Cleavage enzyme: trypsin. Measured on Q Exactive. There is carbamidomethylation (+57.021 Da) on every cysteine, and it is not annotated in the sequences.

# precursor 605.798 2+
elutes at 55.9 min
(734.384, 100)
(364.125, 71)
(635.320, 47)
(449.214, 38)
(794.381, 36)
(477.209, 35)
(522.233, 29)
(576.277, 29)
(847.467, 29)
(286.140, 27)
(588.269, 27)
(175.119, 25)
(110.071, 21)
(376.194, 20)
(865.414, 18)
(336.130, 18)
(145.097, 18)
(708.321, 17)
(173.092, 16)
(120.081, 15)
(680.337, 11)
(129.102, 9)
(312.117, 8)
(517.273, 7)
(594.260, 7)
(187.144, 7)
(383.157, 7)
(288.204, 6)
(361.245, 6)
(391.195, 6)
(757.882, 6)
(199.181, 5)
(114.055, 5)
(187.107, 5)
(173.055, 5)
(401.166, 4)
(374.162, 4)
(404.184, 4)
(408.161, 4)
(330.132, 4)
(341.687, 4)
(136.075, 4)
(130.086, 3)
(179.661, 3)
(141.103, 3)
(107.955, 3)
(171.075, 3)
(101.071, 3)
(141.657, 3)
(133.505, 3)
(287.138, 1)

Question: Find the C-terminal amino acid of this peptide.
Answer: It is arginine (R).

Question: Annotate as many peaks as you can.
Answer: 175.119 is y1 | 391.195 is y3 | 522.233 is y4 | 635.320 is y5 | 734.384 is y6 | 847.467 is y7 | 364.125 is b3 | 477.209 is b4 | 576.277 is b5 | 287.138 is y2-NH3 | 374.162 is y3-NH3 | 336.130 is a3 | 449.214 is a4 | 101.071 is immonium Q | 110.071 is immonium H

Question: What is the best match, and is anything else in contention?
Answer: [-17.0265]-QDHIVIMSER - very high

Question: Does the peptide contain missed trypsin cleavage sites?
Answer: None present.

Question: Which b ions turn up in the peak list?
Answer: b3, b4 and b5.

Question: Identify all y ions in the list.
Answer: y1, y3, y4, y5, y6 and y7.